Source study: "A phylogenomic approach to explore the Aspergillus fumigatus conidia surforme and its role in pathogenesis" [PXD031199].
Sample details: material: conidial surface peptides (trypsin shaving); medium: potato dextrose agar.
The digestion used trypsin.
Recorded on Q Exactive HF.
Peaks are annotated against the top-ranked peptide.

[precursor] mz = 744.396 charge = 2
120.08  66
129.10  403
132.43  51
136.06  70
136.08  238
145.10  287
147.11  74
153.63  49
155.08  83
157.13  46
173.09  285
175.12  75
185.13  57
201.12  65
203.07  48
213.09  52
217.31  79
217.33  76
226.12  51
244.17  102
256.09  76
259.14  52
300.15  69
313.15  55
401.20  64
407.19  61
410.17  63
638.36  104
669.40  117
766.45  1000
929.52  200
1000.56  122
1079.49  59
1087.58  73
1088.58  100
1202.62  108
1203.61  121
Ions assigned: y1 147.11, y2 244.17, y6 669.40, y7 766.45, y8 929.52, y9 1000.56, y10 1087.58, y11 1202.62, b2 173.09, b4 401.20, y1-H2O 129.10, b2-H2O 155.08, a2 145.10, internal-DS 203.07, internal-ALD 300.15, Y immonium 136.08, y11 iso1 1203.61
ID: TALDSAYPPTRAPK (prob. 0.99)
Modifications: none; Elemental formula: C66H106N18O21; Theoretical neutral mass: 1486.7780 Da; Share of listed intensity explained: 72%; Bond coverage: 9 of 13; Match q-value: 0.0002; Precursor neutral mass: 1486.777 Da; Stretches of unproven order: T1-A2, P9-A12